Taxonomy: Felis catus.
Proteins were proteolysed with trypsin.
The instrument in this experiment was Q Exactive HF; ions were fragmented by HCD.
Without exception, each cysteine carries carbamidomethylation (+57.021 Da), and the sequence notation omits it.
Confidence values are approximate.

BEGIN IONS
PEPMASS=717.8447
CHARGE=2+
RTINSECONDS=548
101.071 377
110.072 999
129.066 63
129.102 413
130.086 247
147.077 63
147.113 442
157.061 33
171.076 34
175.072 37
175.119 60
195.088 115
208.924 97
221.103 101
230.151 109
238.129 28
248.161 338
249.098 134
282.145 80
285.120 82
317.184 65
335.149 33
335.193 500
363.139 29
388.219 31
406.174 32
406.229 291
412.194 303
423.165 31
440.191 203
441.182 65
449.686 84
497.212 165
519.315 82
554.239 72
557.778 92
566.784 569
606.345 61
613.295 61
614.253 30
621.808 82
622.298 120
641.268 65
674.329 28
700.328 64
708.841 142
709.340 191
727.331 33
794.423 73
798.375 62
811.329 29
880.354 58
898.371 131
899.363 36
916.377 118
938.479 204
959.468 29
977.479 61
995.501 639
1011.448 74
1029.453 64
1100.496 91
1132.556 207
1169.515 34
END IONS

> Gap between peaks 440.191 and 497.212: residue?
The separation is 57.021, consistent with glycine (G) at residue mass 57.021.

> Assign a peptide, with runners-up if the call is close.
- SSQHGGSSTSLASTK - 0.99

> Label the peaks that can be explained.
110.07 [imm. H]; 995.50 [y11]; 566.78 [y12²⁺]; 335.19 [y3]; 147.11 [y1]; 129.10 [y1-H2O]; 101.07 [imm. Q]; 248.16 [y2]; 412.19 [a4]; 406.23 [y4]; 130.09 [y1-NH3]; 1132.56 [y12]; 938.48 [y10]; 440.19 [b4]; 709.34 [prec-H2O²⁺ iso1]; 497.21 [b5]; 708.84 [prec-H2O²⁺]; 898.37 [b10-H2O]; 622.30 [y13-NH3²⁺]; 916.38 [b10]; 195.09 [int(HG)]; 230.15 [y2-H2O]; 557.78 [y12-H2O²⁺]; 1100.50 [b12]; 449.69 [b10-H2O²⁺]; 285.12 [b3-H2O]; 519.32 [y5]; 621.81 [y13-H2O²⁺]; 1011.45 [b11-H2O]; 794.42 [y8]; 317.18 [y3-H2O]; 641.27 [b7]; 1029.45 [b11]; 147.08 [a2]; 606.35 [y6]; 175.07 [b2]; 1169.52 [b13-H2O]; 157.06 [b2-H2O]; 406.17 [b9-H2O²⁺]; 388.22 [y4-H2O]; 423.17 [b4-NH3]; 811.33 [b9-H2O]; 674.33 [y14²⁺]

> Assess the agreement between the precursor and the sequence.
Error +0.1 ppm vs. calculated m/z 717.8446.